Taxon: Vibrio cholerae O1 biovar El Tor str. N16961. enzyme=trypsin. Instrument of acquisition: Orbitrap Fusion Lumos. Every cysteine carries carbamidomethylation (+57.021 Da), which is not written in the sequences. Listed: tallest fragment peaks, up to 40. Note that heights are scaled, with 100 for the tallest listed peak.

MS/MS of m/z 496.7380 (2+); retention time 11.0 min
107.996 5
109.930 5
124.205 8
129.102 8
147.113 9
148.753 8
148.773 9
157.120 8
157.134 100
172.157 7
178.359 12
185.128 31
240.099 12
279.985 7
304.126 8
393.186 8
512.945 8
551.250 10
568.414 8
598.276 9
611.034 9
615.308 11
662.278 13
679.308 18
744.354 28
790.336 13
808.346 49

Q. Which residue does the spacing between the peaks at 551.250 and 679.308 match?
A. They sit 128.058 apart, and that matches glutamine (Q) (residue mass 128.059).

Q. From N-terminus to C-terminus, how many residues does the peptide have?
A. The peptide is 8 residues long.

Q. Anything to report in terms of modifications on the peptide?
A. Yes, it is modified: oxidation on M7.

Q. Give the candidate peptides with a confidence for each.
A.
1. ALEQEQM(ox)K - 99%

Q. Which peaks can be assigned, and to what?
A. 147.113: y1; 551.250: y4; 679.308: y5; 808.346: y6; 185.128: b2; 129.102: y1-H2O; 615.308: y5-CH4SO; 662.278: y5-NH3; 744.354: y6-CH4SO; 790.336: y6-H2O; 157.134: a2

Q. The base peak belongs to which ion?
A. It is a2 at m/z 157.134: the first 2 residues (AL), charge 1+, minus CO.

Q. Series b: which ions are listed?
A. b2.

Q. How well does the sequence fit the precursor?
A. Theoretical m/z = 496.7395, thus error = -3.0 ppm.